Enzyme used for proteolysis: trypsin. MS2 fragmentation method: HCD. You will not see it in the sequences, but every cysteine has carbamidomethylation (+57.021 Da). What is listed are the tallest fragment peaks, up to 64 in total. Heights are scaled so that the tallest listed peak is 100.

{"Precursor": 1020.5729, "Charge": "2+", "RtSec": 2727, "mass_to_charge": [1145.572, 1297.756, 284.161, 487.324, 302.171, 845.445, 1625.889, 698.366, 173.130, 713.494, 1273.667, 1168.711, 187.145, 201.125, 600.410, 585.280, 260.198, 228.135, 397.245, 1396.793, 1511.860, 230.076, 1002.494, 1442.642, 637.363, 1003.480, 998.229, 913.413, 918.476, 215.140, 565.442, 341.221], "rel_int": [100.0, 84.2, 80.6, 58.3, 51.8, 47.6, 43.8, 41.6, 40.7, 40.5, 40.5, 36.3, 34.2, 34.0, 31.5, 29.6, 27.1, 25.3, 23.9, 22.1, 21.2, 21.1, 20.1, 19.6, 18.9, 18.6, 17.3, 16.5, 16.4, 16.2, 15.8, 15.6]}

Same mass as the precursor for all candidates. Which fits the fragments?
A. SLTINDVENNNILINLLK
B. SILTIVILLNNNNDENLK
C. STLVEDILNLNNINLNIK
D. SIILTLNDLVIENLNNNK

Answer: A
Ion matches (b and y): 10 for A, 3 for B, 3 for C and 1 for D.

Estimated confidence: almost certain
Ion assignments: 173.13 (a2), 187.15 (internal-LT-CO), 201.13 (b2), 215.14 (internal-LT), 228.14 (internal-IN), 230.08 (internal-ND), 260.20 (y2), 284.16 (b3-H2O), 302.17 (b3), 341.22 (internal-NIL), 397.25 (b4-H2O), 487.32 (y4), 600.41 (y5), 713.49 (y6), 1168.71 (y10), 1297.76 (y11), 1511.86 (y13), 1625.89 (y14)